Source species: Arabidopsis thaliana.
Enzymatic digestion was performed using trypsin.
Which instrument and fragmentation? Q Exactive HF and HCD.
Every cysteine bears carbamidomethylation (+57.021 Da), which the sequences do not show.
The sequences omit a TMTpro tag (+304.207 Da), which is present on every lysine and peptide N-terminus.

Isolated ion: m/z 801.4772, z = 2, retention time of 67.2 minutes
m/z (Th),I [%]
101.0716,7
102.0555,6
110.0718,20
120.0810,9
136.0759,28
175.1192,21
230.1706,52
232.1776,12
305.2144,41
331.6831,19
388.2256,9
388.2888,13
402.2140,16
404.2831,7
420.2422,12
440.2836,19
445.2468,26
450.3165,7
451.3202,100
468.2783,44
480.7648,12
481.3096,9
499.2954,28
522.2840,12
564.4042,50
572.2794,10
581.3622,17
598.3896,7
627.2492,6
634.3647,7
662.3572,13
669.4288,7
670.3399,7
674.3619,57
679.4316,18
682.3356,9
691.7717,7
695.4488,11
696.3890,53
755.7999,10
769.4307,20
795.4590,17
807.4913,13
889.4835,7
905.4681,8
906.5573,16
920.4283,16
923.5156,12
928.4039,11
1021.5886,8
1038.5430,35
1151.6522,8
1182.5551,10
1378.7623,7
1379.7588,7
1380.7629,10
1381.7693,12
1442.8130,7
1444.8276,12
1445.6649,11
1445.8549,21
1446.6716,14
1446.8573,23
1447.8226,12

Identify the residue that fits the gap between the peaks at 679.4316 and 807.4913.
gap=128.0597; residue=glutamine (Q); residue mass=128.0586

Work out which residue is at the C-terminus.
Lysine (K)

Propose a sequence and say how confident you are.
YIDVQDIK [confident]

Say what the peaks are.
mz,ion
101.0716,imm(Q)
136.0759,imm(Y)
305.2144,cleaved tag
440.2836,a1
451.3202,y1
468.2783,b1
564.4042,y2
581.3622,b2
679.4316,y3
696.3890,b3
795.4590,b4
807.4913,y4
906.5573,y5
923.5156,b5
1021.5886,y6
1038.5430,b6

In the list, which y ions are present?
y1, y2, y3, y4, y5 and y6.

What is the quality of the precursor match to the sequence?
Calculation gives m/z 801.4734, hence an error of +4.8 ppm.

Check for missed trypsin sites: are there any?
No missed sites.